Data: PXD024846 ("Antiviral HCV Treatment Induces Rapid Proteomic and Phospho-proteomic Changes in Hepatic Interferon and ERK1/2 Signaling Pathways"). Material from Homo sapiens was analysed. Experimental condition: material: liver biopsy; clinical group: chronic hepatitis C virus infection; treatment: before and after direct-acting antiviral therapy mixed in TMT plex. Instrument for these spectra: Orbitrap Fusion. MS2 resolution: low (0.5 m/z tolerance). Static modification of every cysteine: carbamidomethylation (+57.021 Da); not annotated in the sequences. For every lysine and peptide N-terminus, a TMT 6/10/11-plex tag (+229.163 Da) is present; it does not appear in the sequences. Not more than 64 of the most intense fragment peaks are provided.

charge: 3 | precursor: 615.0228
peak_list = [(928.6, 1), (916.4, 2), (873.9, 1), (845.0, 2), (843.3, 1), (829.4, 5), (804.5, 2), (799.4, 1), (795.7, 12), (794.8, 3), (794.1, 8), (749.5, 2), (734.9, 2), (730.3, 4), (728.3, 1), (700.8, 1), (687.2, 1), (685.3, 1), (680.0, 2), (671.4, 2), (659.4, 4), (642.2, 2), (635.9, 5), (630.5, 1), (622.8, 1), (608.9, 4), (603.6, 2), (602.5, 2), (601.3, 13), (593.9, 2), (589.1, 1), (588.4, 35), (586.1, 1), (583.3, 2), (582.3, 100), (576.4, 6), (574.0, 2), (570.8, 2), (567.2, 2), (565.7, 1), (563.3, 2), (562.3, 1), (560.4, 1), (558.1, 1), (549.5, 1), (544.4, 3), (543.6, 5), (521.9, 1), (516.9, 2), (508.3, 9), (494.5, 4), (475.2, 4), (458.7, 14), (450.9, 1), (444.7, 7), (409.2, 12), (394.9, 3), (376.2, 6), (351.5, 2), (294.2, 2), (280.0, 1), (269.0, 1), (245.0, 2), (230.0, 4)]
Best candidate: KTEVVADS[Phospho]VK (confident)
Modifications: phosphorylation on S8 | Chemical formula: C70[13C]12H143N15[15N]3O26P | Mass error: -0.3 ppm | Matched intensity: 54% | Bond coverage: 6 of 9 | Observed mass: 1842.047 Da | Stretches of unproven order: K1-E3, A6-D7
Fragment assignments: precursor-H3PO4+++ (582.3) | b4++ (458.7) | b7++ (601.3) | b3++ (409.2) | b5++ (508.3) | y1 (376.2) | b8-H3PO4++ (635.9) | y6-H3PO4 (829.4) | y2 (475.2) | y5-H3PO4 (730.3) | y4-H3PO4 (659.4) | y3-H3PO4 (544.4) | y3 (642.2)